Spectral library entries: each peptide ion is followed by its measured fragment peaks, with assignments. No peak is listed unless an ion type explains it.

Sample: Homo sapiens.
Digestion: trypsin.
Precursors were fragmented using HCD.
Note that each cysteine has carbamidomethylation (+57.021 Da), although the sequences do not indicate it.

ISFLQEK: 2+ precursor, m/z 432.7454
751.398  100 y6
664.366  52 y5
517.298  27 y4
173.129  25 a2
201.123  18 b2
387.186  18 y3-NH3
120.081  16 imm F
404.214  14 y3
386.203  14 y3-H2O
276.155  10 y2
235.108  9 internal SF
258.145  7 y2-H2O
258.108  7 internal QE
348.191  7 b3
242.150  7 internal LQ
207.113  6 internal SF-CO
129.102  6 y1-H2O
389.219  6 internal FLQ
233.165  6 internal FL-CO
733.390  5 y6-H2O
371.193  4 internal LQE
330.182  4 b3-H2O
147.113  4 y1
261.160  3 internal FL
476.251  3 internal SFLQ
240.098  3 internal QE-H2O
130.086  2 y1-NH3
332.687  2 y5(2+)
P(correct): 0.99

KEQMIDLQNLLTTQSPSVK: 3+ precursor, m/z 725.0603
847.454  100 y8
960.539  62 y9
745.357  42 b6
430.267  41 y4
746.404  39 y7
1100.543  35 b9
630.334  29 b5
986.494  22 b8
607.319  20 b10(2+)
550.775  18 b9(2+)
858.440  17 b7
645.362  15 y6
1213.623  15 b10
942.522  11 y9-H2O
229.119  11 internal ID
1083.527  11 b9-NH3
1187.666  10 y11
628.333  10 y6-NH3
830.446  9 a7
201.124  9 internal ID-CO
243.109  8 internal QN
356.192  7 internal LQN
1326.703  7 b11
863.442  7 b15-H2O(2+)
P(correct): 0.99

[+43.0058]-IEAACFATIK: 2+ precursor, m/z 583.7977
129.102  100 a1
157.097  41 b1
286.140  36 b2
147.113  28 y1
739.380  26 y6
810.417  25 y7
361.244  22 y3
215.139  21 internal TI
357.177  17 b3
379.143  16 internal ACF
432.281  14 y4
579.349  12 y5
130.086  11 y1-NH3
120.081  10 imm F
863.443  9 y8-H2O
428.215  9 b4
260.197  9 y2
187.144  9 internal TI-CO
414.270  8 y4-H2O
308.107  8 internal CF
480.190  7 internal CFAT
450.179  7 internal AACF
303.112  7 internal AAC
133.043  7 imm C(cam)
P(correct): 0.99

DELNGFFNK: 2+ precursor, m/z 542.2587
217.081  100 a2
245.076  83 b2
726.355  42 y6
261.155  41 y2
120.080  37 imm F
129.102  34 y1-H2O
408.223  33 y3
612.312  28 y5
319.139  26 internal NGF
839.439  21 y7
147.113  18 y1
709.328  14 y6-NH3
244.129  13 y2-NH3
130.086  10 y1-NH3
262.118  9 internal FN
555.290  9 y4
228.134  8 internal LN
391.197  6 y3-NH3
285.155  6 internal LNG
172.071  6 internal NG
466.207  5 internal NGFF
822.413  5 y7-NH3
P(correct): 0.99